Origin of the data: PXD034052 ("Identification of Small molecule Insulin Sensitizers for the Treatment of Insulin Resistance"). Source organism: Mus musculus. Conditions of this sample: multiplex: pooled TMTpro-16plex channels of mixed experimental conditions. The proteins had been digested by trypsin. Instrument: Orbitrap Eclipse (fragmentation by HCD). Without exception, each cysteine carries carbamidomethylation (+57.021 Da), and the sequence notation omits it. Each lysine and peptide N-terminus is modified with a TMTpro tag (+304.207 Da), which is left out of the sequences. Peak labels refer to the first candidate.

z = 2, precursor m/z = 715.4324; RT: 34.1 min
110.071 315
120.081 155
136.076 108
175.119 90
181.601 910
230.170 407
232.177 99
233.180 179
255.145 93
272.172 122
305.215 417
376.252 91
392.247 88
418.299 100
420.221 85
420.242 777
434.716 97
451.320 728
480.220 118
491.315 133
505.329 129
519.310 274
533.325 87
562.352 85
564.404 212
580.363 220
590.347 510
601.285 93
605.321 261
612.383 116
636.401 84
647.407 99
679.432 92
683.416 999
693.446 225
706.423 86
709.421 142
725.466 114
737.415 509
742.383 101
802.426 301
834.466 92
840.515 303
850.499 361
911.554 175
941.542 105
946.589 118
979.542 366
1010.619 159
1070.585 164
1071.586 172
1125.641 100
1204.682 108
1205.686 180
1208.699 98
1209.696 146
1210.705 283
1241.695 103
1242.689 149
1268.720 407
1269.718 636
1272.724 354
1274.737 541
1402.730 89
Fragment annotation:
- b1, 420.24
- y1, 451.32
- b3, 590.35
- b4, 737.42
- intact tag, 305.22
- b6, 979.54
- b5, 850.50
- y4, 840.52
- b2, 519.31
- y3, 693.45
- y2, 580.36
- y5, 911.55
- y6, 1010.62
- F immonium, 120.08
- a4, 709.42
- a2, 491.32
- a1, 392.25
- parent-18^2+, 706.42
- a3, 562.35
Shortlist:
  DVAFLEK (0.99)
Theoretical neutral mass: 1428.8474 Da; Mass error: +2.0 ppm; Share of listed intensity explained: 38%; Organism: Mus musculus; Measured neutral mass: 1428.850 Da; Stretches of unproven order: none